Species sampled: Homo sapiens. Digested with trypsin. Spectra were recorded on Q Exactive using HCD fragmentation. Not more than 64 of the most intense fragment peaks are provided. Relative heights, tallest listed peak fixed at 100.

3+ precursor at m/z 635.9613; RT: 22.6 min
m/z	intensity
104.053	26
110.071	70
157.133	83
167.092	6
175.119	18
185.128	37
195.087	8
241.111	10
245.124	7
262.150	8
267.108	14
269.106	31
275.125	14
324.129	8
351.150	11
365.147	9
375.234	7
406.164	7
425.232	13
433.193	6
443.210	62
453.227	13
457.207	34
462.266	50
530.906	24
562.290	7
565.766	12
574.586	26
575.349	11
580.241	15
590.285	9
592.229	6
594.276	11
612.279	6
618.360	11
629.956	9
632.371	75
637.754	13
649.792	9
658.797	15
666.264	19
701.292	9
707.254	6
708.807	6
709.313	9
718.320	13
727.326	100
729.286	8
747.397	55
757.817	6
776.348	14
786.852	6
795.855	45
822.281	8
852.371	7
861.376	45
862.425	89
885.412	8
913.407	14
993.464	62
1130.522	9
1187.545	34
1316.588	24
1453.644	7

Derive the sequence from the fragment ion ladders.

Precursor (3+) at m/z 635.9613: neutral mass 1904.862 Da.

Reading from the C-terminal end, the y series starts at water plus a proton (19.018):
y1 175.119: +156.101 = R
y2 262.150: +87.031 = S
y3 375.234: +113.084 = L/I
y4 462.266: +87.032 = S
y5 575.349: +113.083 = L/I
y6 632.371: +57.022 = G
y7 747.397: +115.026 = D
y8 862.425: +115.028 = D
y9 993.464: +131.039 = M
y10 1130.522: +137.058 = H
y11 1187.545: +57.023 = G
y12 1316.588: +129.043 = E
y13 1453.644: +137.056 = H
Mass difference, last y ion to MH+: 452.23 = a stretch that the mass alone does not identify

Here is the b series, read from the N-terminus and starting from a proton (1.007):
b2 185.128: +184.121 = maybe A + L/I; order not shown
b4 453.227: +268.099 = maybe H + M; order not shown
b5 590.285: +137.058 = H
b? 776.348: +186.063 = maybe W, or A + D, or E + G; order not shown
b? 913.407: +137.059 = H

What the steps support is <gap 184.121><gap 268.099>HEGHMDDGLSLSR; they leave the rest open. L stands for leucine or isoleucine, which have the same mass.

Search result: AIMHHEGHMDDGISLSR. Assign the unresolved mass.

AI weighs 184.121, for the gap of 184.121.
MH weighs 268.099, for the gap of 268.099.
The peptide's calculated mass is 1904.862 Da.

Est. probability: 99%
Fragment annotation:
175.119: y1
262.150: y2
375.234: y3
462.266: y4
575.349: y5
632.371: y6
747.397: y7
862.425: y8
993.464: y9
1130.522: y10
565.766: y10²⁺
1187.545: y11
594.276: y11²⁺
1316.588: y12
658.797: y12²⁺
1453.644: y13
727.326: y13²⁺
795.855: y14²⁺
530.906: y14³⁺
861.376: y15²⁺
574.586: y15³⁺
612.279: y16³⁺
185.128: b2
453.227: b4
590.285: b5
776.348: b7
913.407: b8
457.207: b8²⁺
580.241: b10²⁺
637.754: b11²⁺
666.264: b12²⁺
245.124: y2-NH3
649.792: y12-H2O²⁺
718.320: y13-H2O²⁺
786.852: y14-H2O²⁺
852.371: y15-H2O²⁺
157.133: a2
425.232: a4
562.290: a5
885.412: a8
629.956: parent-H2O³⁺
167.092: internal GH-CO
195.087: internal GH
241.111: internal MH-CO
267.108: internal HE
269.106: internal MH
275.125: internal HH
324.129: internal HEG
406.164: internal MHH
104.053: imm. M
110.071: imm. H